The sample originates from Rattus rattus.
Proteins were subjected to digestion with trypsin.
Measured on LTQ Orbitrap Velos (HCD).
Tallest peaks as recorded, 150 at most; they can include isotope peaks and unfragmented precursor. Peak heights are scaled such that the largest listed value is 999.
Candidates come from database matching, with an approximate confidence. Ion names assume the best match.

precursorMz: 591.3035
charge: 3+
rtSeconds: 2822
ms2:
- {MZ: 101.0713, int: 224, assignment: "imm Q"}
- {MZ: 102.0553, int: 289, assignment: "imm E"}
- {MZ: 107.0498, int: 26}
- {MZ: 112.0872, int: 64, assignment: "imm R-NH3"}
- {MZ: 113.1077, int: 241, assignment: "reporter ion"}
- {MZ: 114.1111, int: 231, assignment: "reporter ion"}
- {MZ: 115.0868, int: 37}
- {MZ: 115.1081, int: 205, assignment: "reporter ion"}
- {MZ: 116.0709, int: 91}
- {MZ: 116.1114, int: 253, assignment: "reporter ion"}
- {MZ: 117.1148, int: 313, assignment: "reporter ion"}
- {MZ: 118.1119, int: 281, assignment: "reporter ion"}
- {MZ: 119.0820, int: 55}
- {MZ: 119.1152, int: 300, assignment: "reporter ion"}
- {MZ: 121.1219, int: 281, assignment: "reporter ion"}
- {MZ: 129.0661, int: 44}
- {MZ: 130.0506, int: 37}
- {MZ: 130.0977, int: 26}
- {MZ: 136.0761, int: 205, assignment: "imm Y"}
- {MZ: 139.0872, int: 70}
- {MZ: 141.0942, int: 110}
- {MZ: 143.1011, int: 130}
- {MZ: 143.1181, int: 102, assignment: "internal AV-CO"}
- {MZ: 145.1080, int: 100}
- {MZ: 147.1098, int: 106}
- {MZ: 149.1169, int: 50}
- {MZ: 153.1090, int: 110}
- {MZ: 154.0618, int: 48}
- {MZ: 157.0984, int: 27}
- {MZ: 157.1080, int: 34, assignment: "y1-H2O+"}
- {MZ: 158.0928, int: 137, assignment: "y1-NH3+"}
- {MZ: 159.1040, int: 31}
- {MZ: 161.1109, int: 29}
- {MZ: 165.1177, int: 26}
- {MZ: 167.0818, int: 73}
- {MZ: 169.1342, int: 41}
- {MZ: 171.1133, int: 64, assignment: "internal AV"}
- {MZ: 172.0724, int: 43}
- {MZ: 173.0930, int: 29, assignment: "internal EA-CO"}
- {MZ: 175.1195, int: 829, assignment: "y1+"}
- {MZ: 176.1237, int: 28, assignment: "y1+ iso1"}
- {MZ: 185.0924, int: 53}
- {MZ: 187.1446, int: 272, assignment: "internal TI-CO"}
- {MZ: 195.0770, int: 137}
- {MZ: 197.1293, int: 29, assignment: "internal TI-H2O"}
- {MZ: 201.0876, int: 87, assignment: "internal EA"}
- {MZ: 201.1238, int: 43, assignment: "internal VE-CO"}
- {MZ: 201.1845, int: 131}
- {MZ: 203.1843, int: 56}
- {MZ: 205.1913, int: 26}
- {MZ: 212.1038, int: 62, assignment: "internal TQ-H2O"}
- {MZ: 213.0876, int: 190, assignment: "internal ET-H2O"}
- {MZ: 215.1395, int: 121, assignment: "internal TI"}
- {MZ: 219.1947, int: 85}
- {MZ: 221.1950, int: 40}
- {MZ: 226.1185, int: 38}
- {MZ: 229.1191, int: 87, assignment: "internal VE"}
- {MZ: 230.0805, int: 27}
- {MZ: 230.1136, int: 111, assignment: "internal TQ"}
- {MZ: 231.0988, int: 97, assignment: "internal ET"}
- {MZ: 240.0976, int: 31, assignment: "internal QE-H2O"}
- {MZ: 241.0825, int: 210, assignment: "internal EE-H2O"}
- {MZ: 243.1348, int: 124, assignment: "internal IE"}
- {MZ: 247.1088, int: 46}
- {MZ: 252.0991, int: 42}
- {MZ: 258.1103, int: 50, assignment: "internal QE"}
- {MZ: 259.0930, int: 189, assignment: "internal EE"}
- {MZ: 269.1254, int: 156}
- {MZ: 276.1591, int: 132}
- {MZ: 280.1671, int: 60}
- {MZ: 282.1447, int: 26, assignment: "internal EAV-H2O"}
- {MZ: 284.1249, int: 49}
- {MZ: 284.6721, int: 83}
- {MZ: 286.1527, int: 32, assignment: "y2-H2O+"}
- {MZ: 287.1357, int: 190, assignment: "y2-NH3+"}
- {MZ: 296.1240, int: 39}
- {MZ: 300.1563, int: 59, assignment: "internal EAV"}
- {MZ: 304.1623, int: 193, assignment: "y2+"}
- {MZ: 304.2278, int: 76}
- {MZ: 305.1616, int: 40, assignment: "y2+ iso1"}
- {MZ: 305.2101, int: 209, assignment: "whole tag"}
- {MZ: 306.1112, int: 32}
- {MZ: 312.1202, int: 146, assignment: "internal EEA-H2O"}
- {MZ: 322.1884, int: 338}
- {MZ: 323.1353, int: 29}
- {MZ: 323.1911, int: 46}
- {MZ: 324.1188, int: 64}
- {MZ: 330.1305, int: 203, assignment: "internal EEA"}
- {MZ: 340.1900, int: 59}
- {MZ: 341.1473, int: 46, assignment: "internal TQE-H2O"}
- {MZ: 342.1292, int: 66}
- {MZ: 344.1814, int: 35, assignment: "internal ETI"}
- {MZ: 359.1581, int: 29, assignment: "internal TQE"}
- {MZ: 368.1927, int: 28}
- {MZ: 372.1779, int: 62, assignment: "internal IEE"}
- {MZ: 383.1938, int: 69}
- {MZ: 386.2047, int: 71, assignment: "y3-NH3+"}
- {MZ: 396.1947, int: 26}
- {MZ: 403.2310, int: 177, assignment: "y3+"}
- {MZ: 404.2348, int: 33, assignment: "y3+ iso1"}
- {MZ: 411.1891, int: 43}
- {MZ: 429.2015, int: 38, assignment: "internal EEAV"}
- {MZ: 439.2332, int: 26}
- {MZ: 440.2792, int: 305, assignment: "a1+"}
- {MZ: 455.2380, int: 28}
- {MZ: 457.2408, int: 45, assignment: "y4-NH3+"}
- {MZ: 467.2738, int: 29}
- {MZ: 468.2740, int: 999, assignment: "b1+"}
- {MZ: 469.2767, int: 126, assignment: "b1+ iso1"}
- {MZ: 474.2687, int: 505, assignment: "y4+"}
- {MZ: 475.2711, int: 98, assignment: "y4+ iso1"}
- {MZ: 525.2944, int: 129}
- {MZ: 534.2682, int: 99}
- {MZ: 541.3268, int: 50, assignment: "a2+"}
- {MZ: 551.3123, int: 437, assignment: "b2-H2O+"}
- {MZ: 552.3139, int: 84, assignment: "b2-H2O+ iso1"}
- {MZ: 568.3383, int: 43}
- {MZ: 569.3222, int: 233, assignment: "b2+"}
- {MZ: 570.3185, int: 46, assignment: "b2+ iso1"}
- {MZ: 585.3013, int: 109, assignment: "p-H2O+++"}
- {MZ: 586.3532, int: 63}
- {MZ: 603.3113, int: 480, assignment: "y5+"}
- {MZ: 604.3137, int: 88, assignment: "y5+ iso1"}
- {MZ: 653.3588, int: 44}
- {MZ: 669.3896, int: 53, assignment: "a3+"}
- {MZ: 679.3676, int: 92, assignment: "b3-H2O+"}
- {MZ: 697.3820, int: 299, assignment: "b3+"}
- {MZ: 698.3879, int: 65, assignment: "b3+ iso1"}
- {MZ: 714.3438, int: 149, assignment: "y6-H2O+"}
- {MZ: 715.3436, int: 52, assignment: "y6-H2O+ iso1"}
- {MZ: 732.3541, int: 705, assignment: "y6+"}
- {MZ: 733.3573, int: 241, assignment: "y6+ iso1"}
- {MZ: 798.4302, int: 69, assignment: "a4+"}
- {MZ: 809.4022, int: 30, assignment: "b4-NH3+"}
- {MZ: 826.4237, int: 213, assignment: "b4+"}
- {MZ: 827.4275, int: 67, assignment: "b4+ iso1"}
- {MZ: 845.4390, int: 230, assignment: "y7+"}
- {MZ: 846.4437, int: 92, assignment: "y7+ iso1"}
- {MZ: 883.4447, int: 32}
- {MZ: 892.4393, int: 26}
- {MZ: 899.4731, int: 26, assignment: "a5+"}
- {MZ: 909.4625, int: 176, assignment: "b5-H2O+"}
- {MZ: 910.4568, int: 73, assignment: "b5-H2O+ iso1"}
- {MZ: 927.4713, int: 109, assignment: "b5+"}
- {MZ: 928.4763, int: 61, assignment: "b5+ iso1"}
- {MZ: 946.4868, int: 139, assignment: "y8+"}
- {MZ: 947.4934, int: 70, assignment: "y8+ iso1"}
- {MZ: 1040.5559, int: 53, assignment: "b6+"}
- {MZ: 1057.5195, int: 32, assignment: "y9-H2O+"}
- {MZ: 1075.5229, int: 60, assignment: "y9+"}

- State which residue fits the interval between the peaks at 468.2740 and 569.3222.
  A gap of 101.0482 fits threonine (T), residue mass 101.0477.

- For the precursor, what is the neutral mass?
  The neutral mass is 1770.889 Da, from (m/z − 1.00728) × 3.

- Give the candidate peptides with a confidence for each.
  (itraq8)-YTQETIEEAVER - 0.99

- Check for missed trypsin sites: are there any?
  The peptide contains none.

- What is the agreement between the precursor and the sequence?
  The calculated value is m/z 591.3054, and the resulting error is -3.2 ppm.